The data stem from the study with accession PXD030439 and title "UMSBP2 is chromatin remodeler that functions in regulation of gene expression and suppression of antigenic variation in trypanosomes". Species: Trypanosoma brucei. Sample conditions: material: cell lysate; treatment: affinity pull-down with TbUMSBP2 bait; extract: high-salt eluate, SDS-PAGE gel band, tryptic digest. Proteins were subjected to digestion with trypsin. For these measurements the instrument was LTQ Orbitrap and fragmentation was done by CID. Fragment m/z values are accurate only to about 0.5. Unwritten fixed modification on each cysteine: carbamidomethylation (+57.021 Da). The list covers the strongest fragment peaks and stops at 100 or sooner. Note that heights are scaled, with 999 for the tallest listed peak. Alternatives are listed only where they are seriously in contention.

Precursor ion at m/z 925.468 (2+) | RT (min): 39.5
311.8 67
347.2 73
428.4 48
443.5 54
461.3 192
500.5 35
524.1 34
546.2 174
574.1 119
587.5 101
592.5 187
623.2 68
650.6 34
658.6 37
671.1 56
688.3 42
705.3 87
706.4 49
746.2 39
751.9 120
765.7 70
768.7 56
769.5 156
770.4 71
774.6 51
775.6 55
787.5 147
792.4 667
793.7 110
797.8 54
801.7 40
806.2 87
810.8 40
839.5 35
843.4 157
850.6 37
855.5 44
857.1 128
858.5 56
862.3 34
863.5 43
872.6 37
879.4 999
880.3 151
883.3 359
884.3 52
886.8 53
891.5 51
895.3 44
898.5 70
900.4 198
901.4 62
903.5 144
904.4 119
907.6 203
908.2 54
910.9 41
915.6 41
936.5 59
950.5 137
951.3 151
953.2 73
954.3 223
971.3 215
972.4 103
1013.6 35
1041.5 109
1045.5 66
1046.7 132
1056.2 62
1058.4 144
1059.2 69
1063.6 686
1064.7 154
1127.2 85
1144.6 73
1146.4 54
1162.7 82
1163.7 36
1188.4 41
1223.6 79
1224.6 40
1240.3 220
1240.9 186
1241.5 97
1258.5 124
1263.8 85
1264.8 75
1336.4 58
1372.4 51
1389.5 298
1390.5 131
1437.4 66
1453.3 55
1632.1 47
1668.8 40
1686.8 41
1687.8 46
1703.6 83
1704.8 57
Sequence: DNLDETVLASSIMNTVK
Match probability: 99%
Chemical formula: C77H132N20O30S | Calculated monoisotopic mass: 1848.9139 Da | Cleavages seen: 11 of 16 | Protein match: Phosphodiesterase (Tb09.160.3590, Q38F46) | Residues: 231-247 | Species: Trypanosoma brucei | Precursor neutral mass: 1848.921 Da
Matched peaks:
m/z 347.2: y3
m/z 461.3: y4
m/z 592.5: y5
m/z 705.3: y6
m/z 792.4: y7
m/z 879.4: y8
m/z 950.5: y9
m/z 1063.6: y10
m/z 1162.7: y11
m/z 1263.8: y12
m/z 787.5: b7
m/z 900.4: b8
m/z 971.3: b9
m/z 1058.4: b10
m/z 1258.5: b12
m/z 1389.5: b13
m/z 1703.6: b16
m/z 862.3: y8-NH3
m/z 1045.5: y10-H2O
m/z 1144.6: y11-H2O
m/z 671.1: b6-NH3
m/z 883.3: b8-NH3
m/z 954.3: b9-NH3
m/z 1041.5: b10-NH3
m/z 1241.5: b12-NH3
m/z 1686.8: b16-NH3
m/z 706.4: y6 iso1
m/z 880.3: y8 iso1
m/z 884.3: b8-NH3 iso1
m/z 901.4: b8 iso1
m/z 972.4: b9 iso1
m/z 1059.2: b10 iso1
m/z 1064.7: y10 iso1
m/z 1163.7: y11 iso1
m/z 1264.8: y12 iso1
m/z 1390.5: b13 iso1
m/z 1687.8: b16-NH3 iso1
m/z 1704.8: b16 iso1